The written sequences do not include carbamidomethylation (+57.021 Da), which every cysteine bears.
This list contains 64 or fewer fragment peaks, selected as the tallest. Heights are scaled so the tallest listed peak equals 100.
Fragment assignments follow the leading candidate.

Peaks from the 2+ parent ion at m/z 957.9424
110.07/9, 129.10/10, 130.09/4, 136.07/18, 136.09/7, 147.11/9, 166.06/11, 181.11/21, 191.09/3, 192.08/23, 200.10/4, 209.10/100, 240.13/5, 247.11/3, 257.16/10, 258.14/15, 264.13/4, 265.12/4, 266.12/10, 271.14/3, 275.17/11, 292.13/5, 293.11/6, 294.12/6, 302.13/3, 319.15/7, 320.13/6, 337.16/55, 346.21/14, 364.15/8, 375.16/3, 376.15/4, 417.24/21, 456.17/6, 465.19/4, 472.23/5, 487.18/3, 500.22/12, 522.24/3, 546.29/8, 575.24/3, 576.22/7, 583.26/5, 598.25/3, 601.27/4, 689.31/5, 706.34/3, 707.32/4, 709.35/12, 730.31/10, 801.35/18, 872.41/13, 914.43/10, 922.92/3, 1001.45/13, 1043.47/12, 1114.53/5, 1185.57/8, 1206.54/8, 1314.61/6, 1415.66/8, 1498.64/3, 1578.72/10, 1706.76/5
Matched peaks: 110.07 is immonium H, 129.10 is y1-H2O, 130.09 is y1-NH3, 136.07 is immonium Y, 147.11 is y1, 181.11 is a2, 191.09 is b2-H2O, 200.10 is internal AQ, 209.10 is b2, 247.11 is internal YT-H2O, 257.16 is y2-H2O, 258.14 is y2-NH3, 264.13 is internal QY-CO, 265.12 is internal YT, 266.12 is internal HQ, 271.14 is internal AAQ, 275.17 is y2, 292.13 is internal QY, 293.11 is internal EY, 302.13 is internal TEA, 319.15 is b3-H2O, 320.13 is b3-NH3, 337.16 is b3, 346.21 is y3, 364.15 is internal YEA, 417.24 is y4, 456.17 is internal EYY, 465.19 is internal YTEA, 472.23 is a4, 500.22 is b4, 522.24 is b9(2+), 546.29 is y5, 583.26 is b5-H2O, 601.27 is b5, 709.35 is y6, 730.31 is b6, 801.35 is b7, 872.41 is y7, 914.43 is b8, 1001.45 is y8, 1043.47 is b9, 1114.53 is y9, 1185.57 is y10, 1206.54 is b10, 1314.61 is y11, 1415.66 is y12, 1498.64 is b12, 1578.72 is y13, 1706.76 is y14
Peptide call: AHQYTEAIEYYEAAQK
Match probability: 99%
Modifications: none
Elemental formula: C86H123N21O29
Monoisotopic mass: 1913.8796 Da
Error: -4.9 ppm
Explained intensity: 86%
Bond coverage: 14 of 15
Measured neutral mass: 1913.870 Da
Order taken from the database: A1-H2

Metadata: The specimen is from Homo sapiens. Conditions of this sample: clinical group: histologically normal; time: adult; material: ovary; extract: SDS-PAGE gel protein fractionation; method: gel fractionation, LTQ Orbitrap Elite; fraction: 07. Proteins were cut into peptides with trypsin. Fragmented by HCD.